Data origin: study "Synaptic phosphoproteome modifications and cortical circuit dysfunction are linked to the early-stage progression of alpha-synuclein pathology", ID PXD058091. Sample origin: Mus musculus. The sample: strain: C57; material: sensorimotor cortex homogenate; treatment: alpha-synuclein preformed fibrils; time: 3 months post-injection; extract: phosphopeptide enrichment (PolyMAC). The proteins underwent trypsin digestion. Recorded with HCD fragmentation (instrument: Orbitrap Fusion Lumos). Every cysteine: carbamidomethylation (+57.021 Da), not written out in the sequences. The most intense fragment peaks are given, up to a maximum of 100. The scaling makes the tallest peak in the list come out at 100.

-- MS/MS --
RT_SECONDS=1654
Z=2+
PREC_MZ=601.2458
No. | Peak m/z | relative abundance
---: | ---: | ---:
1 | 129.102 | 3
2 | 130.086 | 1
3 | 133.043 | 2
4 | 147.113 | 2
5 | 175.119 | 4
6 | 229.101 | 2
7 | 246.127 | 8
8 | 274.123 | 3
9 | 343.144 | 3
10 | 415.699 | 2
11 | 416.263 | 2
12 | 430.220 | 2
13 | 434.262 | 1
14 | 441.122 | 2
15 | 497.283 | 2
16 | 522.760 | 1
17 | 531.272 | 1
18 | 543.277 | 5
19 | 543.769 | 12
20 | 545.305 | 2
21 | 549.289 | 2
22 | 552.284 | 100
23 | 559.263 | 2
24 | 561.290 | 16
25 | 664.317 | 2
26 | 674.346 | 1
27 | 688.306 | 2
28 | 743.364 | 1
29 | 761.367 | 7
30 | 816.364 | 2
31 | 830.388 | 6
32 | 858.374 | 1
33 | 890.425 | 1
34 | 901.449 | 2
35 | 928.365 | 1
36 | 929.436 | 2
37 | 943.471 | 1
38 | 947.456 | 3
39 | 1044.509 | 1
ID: CLS[Phospho]PDDSTVK
P(correct): 0.99
Modified residues: phosphorylation on S3
Formula: C45H77N12O22PS
Monoisotopic mass: 1200.4734 Da
Error: +3.1 ppm
Intensity explained: 22%
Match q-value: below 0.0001
Order taken from the database: C1-L2, S7-V9
Fragment assignments:
* 129.102 = y1-H2O
* 130.086 = y1-NH3
* 133.043 = a1
* 147.113 = y1
* 246.127 = a2
* 274.123 = b2
* 343.144 = b3-H3PO4
* 415.699 = y8-H3PO4^2
* 434.262 = y4
* 441.122 = b3
* 549.289 = y5
* 664.317 = y6
* 743.364 = y7-H2O
* 761.367 = y7
* 830.388 = y8-H3PO4
* 928.365 = y8
* 943.471 = y9-H3PO4